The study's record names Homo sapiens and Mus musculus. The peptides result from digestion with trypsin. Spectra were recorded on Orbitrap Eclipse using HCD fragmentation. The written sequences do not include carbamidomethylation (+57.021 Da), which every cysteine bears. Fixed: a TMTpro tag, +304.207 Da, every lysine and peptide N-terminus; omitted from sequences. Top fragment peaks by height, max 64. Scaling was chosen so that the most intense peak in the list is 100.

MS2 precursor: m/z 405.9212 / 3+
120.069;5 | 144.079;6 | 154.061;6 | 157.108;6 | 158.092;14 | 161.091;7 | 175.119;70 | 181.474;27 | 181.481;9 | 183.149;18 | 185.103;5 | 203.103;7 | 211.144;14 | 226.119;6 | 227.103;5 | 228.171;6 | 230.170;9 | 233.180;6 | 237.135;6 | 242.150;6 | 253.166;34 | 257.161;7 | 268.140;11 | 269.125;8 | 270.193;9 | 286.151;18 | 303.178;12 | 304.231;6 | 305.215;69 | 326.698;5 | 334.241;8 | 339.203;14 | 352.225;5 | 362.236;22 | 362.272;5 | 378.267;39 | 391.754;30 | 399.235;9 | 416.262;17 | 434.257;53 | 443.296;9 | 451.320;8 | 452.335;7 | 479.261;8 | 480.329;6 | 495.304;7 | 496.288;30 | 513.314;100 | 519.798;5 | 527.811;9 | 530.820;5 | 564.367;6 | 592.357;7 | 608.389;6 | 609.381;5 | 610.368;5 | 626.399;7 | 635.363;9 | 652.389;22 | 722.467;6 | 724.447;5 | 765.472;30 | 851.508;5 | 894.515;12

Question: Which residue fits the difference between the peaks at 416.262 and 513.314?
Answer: The gap is 97.052, which matches proline (P), residue mass 97.053.

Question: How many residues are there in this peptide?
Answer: 7 residues long.

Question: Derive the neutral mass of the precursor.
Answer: The expression (m/z − 1.00728) × 3 evaluates to 1214.742 Da.

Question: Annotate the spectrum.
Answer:
157.108 → y1-H2O
158.092 → y1-NH3
175.119 → y1
183.149 → PL-CO internal
211.144 → PL internal
242.150 → LQ internal
257.161 → y4(2+)
270.193 → IR internal
286.151 → y2-NH3
303.178 → y2
305.215 → tag ion
326.698 → y5-NH3(2+)
339.203 → PLQ internal
352.225 → b3(2+)
391.754 → y6(2+)
399.235 → y3-NH3
416.262 → y3
434.257 → b1
480.329 → IRPL internal
495.304 → y4-H2O
496.288 → y4-NH3
513.314 → y4
652.389 → y5-NH3
765.472 → y6-NH3

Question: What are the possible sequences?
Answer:
1) EIRPLQR - 0.99

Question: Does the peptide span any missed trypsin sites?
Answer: Count: 0.

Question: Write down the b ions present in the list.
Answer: b1 and b3.

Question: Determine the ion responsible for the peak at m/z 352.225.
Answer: mz=352.225; ion=b3(2+); description=the first 3 residues (EIR), charge 2+

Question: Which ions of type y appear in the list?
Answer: y1, y2, y3, y4 and y6.